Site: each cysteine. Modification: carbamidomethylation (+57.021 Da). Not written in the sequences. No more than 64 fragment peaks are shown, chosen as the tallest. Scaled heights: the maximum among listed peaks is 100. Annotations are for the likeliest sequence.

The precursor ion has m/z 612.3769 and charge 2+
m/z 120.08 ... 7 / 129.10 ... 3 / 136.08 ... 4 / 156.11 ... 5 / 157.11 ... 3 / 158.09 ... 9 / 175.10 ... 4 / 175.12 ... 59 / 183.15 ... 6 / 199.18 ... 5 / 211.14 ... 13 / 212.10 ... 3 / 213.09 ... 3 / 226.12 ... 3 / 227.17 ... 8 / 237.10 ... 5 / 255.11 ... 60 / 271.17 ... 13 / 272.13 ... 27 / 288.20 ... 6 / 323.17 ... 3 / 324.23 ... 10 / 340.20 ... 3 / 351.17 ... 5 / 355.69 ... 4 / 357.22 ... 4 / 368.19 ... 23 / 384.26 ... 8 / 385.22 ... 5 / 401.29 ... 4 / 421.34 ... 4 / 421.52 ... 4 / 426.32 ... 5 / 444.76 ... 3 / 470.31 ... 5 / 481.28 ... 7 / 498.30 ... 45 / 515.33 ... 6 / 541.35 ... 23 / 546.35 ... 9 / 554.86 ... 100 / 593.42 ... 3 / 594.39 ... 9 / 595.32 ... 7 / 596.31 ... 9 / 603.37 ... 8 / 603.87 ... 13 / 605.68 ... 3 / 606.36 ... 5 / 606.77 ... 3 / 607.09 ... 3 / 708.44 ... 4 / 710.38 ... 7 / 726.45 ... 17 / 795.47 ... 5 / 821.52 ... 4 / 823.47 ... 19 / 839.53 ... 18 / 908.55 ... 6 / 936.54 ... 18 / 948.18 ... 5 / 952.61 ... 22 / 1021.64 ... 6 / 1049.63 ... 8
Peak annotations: y1-H2O 157.11 | y1-NH3 158.09 | y1 175.12 | int(PL-CO) 183.15 | int(LI-CO) 199.18 | int(PL) 211.14 | int(DP) 213.09 | int(LI) 227.17 | b2-NH3 255.11 | y2-NH3 271.17 | b2 272.13 | y2 288.20 | int(PLL) 324.23 | b6^2+ 355.69 | a3 357.22 | b3-NH3 368.19 | y3-NH3 384.26 | b3 385.22 | y3 401.29 | a4 470.31 | b4-NH3 481.28 | b4 498.30 | y9-NH3^2+ 546.35 | y9^2+ 554.86 | y5-NH3 594.39 | b5-H2O 595.32 | b5-NH3 596.31 | precursor-H2O^2+ 603.37 | precursor-NH3^2+ 603.87 | y6-H2O 708.44 | b6 710.38 | y6 726.45 | a7 795.47 | y7-H2O 821.52 | b7 823.47 | y7 839.53 | b8 936.54 | y8 952.61 | a9 1021.64 | b9 1049.63
Candidates:
1. DRLIDPLLLR | very high
PTMs: none | Calculated mass: 1222.7398 Da | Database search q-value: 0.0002 | Source protein: Solute carrier family 15 member 3 (SLC15A3, Q8IY34) | Position in protein: 391-400

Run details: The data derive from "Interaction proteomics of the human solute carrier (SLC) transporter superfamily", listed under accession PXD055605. Sampled organism(s): Homo sapiens. The sample: strain: HEK 293 Jump In T-REx; material: cells; genotype: overexpression of strep-HA-tagged SLC15A3; treatment: doxycycline induction; dose: 1 µg/mL doxycycline; time: 24 h induction; medium: high-glucose DMEM with 10% FBS; extract: StrepTactin affinity purification. Proteolytic enzyme: trypsin. Setup: Q Exactive, HCD.